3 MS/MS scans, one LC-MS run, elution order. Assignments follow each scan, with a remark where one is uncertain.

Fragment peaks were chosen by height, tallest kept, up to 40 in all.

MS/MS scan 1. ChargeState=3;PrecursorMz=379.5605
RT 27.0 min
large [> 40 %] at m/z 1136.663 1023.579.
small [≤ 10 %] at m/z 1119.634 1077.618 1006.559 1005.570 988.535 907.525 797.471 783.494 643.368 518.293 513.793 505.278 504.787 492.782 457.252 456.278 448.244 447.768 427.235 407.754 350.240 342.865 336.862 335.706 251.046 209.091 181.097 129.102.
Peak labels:
- 209.091: b2
- 1005.570: b8
- 783.494: y6-NH3
- 456.278: y7-NH3(2+)
- 988.535: b8-NH3
- 181.097: a2
- 1136.663: p
Potential peptides:
- (pyro)-QPQRRSLRL | unlikely, 25%

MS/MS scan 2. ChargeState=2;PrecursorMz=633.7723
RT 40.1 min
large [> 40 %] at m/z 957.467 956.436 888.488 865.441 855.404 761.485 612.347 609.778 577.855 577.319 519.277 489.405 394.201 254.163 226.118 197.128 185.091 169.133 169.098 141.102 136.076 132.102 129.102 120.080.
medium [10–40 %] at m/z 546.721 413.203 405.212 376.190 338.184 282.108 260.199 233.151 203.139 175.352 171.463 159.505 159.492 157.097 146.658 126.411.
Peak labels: none made
Potential peptides: unknown

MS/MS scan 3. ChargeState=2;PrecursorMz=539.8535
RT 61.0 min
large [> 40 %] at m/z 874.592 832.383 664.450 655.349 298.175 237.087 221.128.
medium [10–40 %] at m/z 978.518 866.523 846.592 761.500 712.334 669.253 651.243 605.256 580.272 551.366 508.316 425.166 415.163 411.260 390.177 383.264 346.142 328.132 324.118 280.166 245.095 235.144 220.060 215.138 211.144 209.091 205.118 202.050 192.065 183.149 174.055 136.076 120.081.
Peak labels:
- 205.118: y2
- 551.366: b5
- 664.450: b6
- 761.500: b7
- 874.592: b8
- 846.592: a8
Potential peptides:
- RPIAILPISV | likely, 80%

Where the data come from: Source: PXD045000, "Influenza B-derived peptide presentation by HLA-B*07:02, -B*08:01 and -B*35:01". The biological material was derived from Homo sapiens. Recorded for this sample: strain: C1R.B*07:02; material: B-lymphoblastoid cells; genotype: transfected with HLA-B*07:02; treatment: uninfected; extract: HLA class I peptides immunopurified with W6/32 antibody; fraction: pool 3. Digestion enzyme: none used. Mass spectrometer: Q Exactive.